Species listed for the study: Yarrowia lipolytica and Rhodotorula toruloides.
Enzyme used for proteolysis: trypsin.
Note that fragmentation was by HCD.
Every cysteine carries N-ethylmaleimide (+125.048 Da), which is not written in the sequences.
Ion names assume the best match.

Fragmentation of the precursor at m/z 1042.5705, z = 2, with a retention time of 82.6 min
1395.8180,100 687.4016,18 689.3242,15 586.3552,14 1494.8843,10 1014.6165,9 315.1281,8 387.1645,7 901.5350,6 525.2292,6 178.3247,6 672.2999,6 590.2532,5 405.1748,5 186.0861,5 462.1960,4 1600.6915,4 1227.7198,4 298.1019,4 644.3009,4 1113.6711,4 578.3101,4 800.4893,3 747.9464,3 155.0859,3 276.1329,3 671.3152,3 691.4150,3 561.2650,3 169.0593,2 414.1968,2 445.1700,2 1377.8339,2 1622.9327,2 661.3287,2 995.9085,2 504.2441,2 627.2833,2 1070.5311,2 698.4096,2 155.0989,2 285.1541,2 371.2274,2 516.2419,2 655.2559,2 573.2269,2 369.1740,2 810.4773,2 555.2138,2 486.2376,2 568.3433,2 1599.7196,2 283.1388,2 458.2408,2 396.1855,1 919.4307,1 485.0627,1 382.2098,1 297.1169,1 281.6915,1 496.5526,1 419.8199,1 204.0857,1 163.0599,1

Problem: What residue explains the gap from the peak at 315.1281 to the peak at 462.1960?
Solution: The separation is 147.0679, consistent with phenylalanine (F) at residue mass 147.0684.

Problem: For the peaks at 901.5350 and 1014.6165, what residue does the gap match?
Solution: The observed gap, 113.0815, agrees with the residue mass of leucine or isoleucine (L/I), 113.0841.

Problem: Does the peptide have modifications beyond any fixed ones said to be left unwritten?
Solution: No modification to report.

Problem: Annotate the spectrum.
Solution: y5 at 586.3552, y6 +T at 687.4016, y7 +I at 800.4893, y8 +T at 901.5350, y9 +L at 1014.6165, y10 +V at 1113.6711, y11 +N at 1227.7198, y13 +PA at 1395.8180, y13^2 at 698.4096, y14 +V at 1494.8843, y14^2 at 747.9464, y15 +Q at 1622.9327, b2 +GQ at 186.0861, b3 +E at 315.1281, b4 +F at 462.1960, b5 +Q at 590.2532, b6 +V at 689.3242, b10 at 1070.5311, y3-17 at 371.2274, y5-18 at 568.3433, b2-17 at 169.0593, b3-18 at 297.1169, b3-17 at 298.1019, b4-17 at 445.1700, b5-17 at 573.2269, b6-18 at 671.3152, b6-17 at 672.2999, a6 at 661.3287, internal-FQ at 276.1329, internal-PAN at 283.1388, internal-ANV at 285.1541, internal-VPAN at 382.2098, internal-QEF-18 at 387.1645, internal-QEF at 405.1748, internal-EFQV at 504.2441

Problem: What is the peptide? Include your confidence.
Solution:
- GQEFQVPANVLTITPTQIK, 99%

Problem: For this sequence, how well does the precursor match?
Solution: The mass error is -2.4 ppm, as the calculated m/z is 1042.5730.

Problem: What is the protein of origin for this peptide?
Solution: glycine--tRNA ligase (AAT19DRAFT_15504, A0A2T0A7F7, Rhodotorula toruloides), residues 545 to 563; it is shared, with other genes numbering 2.

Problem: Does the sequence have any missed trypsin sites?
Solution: No, none.

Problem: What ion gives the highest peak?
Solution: For m/z 1395.8180, the assignment is y13: the last 13 residues (PANVLTITPTQIK), charge 1+.